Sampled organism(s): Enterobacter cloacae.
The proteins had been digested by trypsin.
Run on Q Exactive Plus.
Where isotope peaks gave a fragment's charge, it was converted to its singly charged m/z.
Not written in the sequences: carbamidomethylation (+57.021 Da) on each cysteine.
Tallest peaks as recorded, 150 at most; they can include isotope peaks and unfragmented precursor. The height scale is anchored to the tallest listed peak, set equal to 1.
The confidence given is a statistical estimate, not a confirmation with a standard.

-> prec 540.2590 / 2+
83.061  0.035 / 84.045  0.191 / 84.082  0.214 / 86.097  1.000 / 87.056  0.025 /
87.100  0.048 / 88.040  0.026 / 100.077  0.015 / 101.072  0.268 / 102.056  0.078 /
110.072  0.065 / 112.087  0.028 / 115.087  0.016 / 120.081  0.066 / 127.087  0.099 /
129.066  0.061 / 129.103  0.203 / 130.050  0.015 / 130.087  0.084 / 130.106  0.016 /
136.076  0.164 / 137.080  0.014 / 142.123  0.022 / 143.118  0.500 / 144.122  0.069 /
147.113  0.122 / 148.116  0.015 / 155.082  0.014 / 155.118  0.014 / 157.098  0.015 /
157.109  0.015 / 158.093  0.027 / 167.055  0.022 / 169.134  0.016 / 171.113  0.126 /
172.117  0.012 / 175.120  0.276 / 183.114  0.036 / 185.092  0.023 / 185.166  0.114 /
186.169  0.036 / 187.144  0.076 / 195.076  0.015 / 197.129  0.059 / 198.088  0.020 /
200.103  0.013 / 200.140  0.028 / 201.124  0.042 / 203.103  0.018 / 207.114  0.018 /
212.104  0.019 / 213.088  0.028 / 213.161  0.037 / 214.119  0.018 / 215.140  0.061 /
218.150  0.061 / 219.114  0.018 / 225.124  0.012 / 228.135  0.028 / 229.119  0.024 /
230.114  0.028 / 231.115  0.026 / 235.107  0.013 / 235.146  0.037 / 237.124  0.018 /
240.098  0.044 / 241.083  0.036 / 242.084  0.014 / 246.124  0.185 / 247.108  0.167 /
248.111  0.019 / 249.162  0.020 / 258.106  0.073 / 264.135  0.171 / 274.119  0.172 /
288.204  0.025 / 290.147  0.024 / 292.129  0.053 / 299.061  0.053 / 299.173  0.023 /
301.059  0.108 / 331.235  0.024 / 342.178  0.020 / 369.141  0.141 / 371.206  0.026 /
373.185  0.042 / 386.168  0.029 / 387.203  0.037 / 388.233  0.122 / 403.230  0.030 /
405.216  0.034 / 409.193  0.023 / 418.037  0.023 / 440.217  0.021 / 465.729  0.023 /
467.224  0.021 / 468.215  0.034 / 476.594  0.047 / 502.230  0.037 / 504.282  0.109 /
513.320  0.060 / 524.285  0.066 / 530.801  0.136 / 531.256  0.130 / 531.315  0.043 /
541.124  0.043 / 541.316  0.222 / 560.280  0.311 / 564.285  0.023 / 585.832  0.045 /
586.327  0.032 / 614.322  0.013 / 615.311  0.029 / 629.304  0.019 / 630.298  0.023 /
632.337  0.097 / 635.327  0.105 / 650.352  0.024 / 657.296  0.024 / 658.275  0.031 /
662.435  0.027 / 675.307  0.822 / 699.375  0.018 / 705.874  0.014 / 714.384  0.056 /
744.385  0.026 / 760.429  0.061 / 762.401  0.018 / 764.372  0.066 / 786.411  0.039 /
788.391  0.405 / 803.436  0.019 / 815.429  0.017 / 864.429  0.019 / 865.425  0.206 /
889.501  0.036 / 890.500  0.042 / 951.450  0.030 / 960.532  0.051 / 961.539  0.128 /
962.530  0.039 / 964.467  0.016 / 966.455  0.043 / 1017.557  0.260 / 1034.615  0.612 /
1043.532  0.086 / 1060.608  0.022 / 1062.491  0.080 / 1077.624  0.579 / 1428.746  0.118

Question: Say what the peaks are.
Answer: 175.120 y_1 +R; 388.233 y_3 +NV; 560.280 y_5 +GD; 675.307 y_6 +N[+0.9840]; 788.391 y_7 +L; 951.450 y_8 +Y; 292.129 b_2 +QY; 405.216 b_3 +L; 157.109 y_1-H2O; 158.093 y_1-NH3; 371.206 y_3-NH3; 657.296 y_6-H2O; 658.275 y_6-NH3; 467.224 y_8-H2O^2; 274.119 b_2-H2O; 387.203 b_3-H2O; 502.230 b_4-H2O; 101.072 a_1; 264.135 a_2; 531.256 prec-H2O^2; 386.168 internal-GDNV; 84.045 Q-NH3 immonium; 86.097 L/I immonium; 87.056 N immonium; 88.040 D immonium; 112.087 R-NH3 immonium; 136.076 Y immonium; 87.100 L/I immonium 13C; 137.080 Y immonium 13C

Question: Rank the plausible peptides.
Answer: QYLN[+0.9840]GDNVR
Est. probability: 0.99